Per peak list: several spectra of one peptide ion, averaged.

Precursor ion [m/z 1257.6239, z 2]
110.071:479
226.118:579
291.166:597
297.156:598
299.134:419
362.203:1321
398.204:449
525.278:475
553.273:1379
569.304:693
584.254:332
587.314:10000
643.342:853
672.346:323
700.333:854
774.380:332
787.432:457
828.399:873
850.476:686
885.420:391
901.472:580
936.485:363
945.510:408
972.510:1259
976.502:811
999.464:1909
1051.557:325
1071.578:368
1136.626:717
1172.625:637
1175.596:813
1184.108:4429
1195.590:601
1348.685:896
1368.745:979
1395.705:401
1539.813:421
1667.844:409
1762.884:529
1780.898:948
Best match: M[+15.9949]SQTVHFQGNPVTVANSIPQAGSK (very high)
Elemental formula: C107H172N32O36S
Theoretical neutral mass: 2513.2333 Da
Matched intensity: 62%
Bonds covered: 12 of 23
Source protein: Thiol peroxidase (tpx, P0A862)
Protein positions: 1-24
Taxon: Escherichia coli
Stretches of unproven order: S2-V5, H6-Q8, G9-N10, P11-V12, S17-I18, P19-Q20, G22-K24
Fragment matches: {"587.314": "y6", "1184.108": "y23++", "362.203": "y4", "972.510": "y10", "1368.745": "y14", "976.502": "y19++", "569.304": "y6-H2O", "1172.625": "y12", "297.156": "internal PQA", "291.166": "y3", "901.472": "y9", "226.118": "internal PQ", "110.071": "imm. H", "787.432": "y8", "1539.813": "y16", "299.134": "b3-CH4SO", "1071.578": "y11"}

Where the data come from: The sample analysed here came from Escherichia coli. These are HCD spectra.